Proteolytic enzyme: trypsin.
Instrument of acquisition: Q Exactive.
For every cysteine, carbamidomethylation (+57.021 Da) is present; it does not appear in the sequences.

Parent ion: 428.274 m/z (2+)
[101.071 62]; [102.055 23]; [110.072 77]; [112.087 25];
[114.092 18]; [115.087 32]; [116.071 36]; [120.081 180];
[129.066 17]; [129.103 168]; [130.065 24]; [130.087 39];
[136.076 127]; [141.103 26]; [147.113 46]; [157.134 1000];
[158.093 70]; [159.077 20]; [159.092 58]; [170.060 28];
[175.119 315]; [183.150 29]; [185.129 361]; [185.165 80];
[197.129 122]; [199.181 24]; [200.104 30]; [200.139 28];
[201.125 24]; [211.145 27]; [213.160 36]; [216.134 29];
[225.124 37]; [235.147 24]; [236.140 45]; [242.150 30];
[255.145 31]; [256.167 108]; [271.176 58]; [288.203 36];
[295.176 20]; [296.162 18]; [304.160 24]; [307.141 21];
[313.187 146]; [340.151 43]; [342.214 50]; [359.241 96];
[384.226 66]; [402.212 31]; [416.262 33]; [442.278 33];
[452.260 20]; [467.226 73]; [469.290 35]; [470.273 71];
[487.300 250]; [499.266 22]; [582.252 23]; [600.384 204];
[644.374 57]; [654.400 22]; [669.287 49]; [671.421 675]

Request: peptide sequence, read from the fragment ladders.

A neutral mass of 854.533 Da follows from the precursor at m/z 428.274 with charge 2+.

Start at 19.018 (water plus a proton) and follow the y series from the C-terminus:
y1 175.119: +156.101 = R
y2 288.203: +113.084 = L/I
y3 359.241: +71.038 = A
y4 487.300: +128.059 = Q
y5 600.384: +113.084 = L/I
y6 671.421: +71.037 = A
Last y ion to whole peptide (MH+): 184.12 = a gap that may be A + L/I (this step gives no order)

We read the b series from the N-terminus, starting from a proton (1.007):
b2 185.129: +184.122 = a gap that may be A + L/I (this step gives no order)
b3 256.167: +71.038 = A

So far the sequence reads (184.122 Da)ALQALR, with masses in place of the unread parts. L is written for L/I.

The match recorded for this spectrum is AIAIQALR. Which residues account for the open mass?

- AI: calculated 184.121, observed 184.122
Calculated mass 854.534 Da; observed 854.533 Da.

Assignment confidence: confident, 99%
Peak identities: 175.119 is y1, 288.203 is y2, 359.241 is y3, 487.300 is y4, 600.384 is y5, 671.421 is y6, 185.129 is b2, 256.167 is b3, 158.093 is y1-NH3, 271.176 is y2-NH3, 342.214 is y3-NH3, 469.290 is y4-H2O, 470.273 is y4-NH3, 654.400 is y6-NH3, 157.134 is a2, 200.104 is int(QA), 242.150 is int(IQ), 313.187 is int(AIQ), 384.226 is int(AIQA), 101.071 is immonium Q, 112.087 is immonium R-NH3